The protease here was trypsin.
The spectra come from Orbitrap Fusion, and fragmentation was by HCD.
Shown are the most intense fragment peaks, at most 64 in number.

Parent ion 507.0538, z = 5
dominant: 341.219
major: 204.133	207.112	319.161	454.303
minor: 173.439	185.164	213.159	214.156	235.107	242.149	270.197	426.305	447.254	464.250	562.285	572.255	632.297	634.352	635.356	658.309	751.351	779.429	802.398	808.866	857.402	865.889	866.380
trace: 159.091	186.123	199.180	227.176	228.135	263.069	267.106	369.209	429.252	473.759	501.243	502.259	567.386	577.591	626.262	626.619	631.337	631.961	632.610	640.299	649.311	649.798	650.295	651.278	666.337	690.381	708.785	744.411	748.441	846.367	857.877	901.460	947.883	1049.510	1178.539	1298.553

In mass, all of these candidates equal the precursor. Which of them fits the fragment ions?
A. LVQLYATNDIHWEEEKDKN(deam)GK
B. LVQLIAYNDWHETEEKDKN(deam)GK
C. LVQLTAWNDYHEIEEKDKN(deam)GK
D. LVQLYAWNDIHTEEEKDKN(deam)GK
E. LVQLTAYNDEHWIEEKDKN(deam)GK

B. Ion types: b and y; matched: 9 for A, 17 for B, 8 for C, 10 for D and 8 for E.

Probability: 99%
Assigned peaks: b3 = 341.219, int(AY-CO) = 207.112, y2 = 204.133, b4 = 454.303, y3 = 319.161, a2 = 185.164, b2 = 213.159, y11++ = 658.309, y7-NH3 = 802.398, int(AY) = 235.107, y14++ = 865.889, y12++ = 751.351, y13++ = 808.866, y4 = 447.254, int(QL-CO) = 214.156, a4 = 426.305, y5 = 562.285, int(QL) = 242.149, imm. W = 159.091, int(VQ) = 228.135, b5 = 567.386, y6 = 690.381, int(HE) = 267.106, int(LI-CO) = 199.180, y14+++ = 577.591, y11-H2O++ = 649.311, y9 = 1049.510, y2-H2O = 186.123, y12+++ = 501.243, y10 = 1178.539, y11-NH3++ = 649.798, int(LI) = 227.176